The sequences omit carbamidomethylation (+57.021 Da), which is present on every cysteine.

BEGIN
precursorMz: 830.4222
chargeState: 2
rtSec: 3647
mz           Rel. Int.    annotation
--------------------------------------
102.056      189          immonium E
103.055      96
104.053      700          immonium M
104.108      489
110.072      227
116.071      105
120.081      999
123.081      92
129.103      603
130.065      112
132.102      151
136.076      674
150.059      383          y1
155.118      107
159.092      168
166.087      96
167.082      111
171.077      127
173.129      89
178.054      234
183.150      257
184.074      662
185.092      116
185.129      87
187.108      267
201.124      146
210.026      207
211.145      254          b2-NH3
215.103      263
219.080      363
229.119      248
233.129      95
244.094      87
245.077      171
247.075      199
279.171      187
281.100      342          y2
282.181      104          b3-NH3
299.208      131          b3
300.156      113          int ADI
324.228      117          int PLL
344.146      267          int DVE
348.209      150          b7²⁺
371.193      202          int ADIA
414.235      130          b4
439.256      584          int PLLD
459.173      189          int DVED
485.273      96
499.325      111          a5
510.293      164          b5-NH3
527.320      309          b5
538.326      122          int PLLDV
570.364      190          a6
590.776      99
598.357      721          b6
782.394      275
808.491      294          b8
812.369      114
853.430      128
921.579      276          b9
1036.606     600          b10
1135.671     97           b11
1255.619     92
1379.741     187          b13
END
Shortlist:
1) KVADIAPLLDVEDMM, very strong
Modified residues: none; Chemical formula: C72H122N16O24S2; Theoretical neutral mass: 1658.8259 Da; Bonds covered: 11 of 14; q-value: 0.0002; Order taken from the database: K1-A3, E12-D13

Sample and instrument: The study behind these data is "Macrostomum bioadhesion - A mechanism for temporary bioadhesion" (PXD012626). The sample was taken from Macrostomum lignano. Experimental condition: strain: DV1; material: tail tissue; extract: deglycosylated. Enzyme: Lys-N. Run on Q Exactive, fragmented with HCD.